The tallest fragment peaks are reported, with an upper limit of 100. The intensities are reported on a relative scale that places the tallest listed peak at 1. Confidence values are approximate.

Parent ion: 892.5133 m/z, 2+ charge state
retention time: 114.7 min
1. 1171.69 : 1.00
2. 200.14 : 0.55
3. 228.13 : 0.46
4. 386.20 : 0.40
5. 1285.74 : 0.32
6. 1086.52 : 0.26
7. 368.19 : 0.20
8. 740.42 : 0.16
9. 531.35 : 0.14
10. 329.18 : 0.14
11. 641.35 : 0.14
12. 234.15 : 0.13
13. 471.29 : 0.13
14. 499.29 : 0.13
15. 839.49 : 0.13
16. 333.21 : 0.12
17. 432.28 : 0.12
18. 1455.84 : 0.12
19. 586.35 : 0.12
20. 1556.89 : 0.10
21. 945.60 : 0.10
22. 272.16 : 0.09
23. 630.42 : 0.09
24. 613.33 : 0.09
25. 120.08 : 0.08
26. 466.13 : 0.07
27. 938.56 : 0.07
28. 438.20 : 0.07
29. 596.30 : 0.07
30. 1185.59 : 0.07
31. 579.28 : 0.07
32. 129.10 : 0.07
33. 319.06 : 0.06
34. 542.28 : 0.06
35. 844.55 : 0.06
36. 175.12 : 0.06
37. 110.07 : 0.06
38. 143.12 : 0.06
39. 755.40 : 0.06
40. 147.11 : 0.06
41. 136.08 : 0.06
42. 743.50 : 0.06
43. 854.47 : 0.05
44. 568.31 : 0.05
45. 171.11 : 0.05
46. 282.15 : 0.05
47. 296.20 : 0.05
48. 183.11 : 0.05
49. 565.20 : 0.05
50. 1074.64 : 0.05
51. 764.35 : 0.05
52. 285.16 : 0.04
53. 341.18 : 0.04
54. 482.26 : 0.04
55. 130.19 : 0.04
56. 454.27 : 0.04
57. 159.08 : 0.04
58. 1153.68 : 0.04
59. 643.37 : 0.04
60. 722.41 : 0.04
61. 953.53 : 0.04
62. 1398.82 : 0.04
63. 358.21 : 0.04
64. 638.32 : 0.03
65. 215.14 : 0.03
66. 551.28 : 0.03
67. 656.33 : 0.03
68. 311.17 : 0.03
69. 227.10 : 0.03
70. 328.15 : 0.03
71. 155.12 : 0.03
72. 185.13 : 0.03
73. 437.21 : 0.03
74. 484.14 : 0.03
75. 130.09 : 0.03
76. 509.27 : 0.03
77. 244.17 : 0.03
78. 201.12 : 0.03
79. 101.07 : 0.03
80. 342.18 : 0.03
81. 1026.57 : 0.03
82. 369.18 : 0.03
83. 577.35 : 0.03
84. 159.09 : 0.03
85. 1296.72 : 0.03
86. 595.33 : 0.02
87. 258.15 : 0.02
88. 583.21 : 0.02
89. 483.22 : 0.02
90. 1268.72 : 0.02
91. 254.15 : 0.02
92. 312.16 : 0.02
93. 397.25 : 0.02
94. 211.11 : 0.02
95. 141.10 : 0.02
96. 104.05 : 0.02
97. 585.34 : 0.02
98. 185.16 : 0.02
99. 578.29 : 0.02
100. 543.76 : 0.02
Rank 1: NITGLNPETTLVVVVSK
Confidence: firm
Competing matches: none found
PTMs: none | Molecular formula: C79H138N20O26 | Error: +1.6 ppm | Share of listed intensity explained: 70% | Backbone bonds with an ion: 15 of 16 | Precursor neutral mass: 1783.012 Da
Peaks accounted for: y1 147.11; y2 234.15; y3 333.21; y4 432.28; y5 531.35; y6 630.42; y7 743.50; y8 844.55; y9 945.60; y10 1074.64; y11 1171.69; y11 2+ 586.35; y12 1285.74; y12 2+ 643.37; y13 1398.82; y14 1455.84; y15 1556.89; b2 228.13; b3 329.18; b4 386.20; b5 499.29; b6 613.33; y1-H2O 129.10; y1-NH3 130.09; y11-H2O 1153.68; y11-H2O 2+ 577.35; b2-NH3 211.11; b3-H2O 311.17; b3-NH3 312.16; b4-H2O 368.19; b4-NH3 369.18; b5-NH3 482.26; b6-H2O 595.33; b6-NH3 596.30; a2 200.14; a4 358.21; a5 471.29; a6 585.34; int(GL-CO) 143.12; int(TG) 159.08; int(GL) 171.11; int(IT) 215.14; int(PE) 227.10; int(ITG-H2O) 254.15; int(ITG) 272.16; int(GLN) 285.16; int(PET) 328.15; int(PETTL) 542.28; int(PETTLV) 641.35

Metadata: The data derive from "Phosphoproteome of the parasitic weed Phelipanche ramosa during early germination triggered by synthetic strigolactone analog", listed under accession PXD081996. Recorded for this sample: organism: Phelipanche ramosa; material: seeds. Protein cleavage by trypsin. The instrument in this experiment was Orbitrap Exploris 240; ions were fragmented by HCD.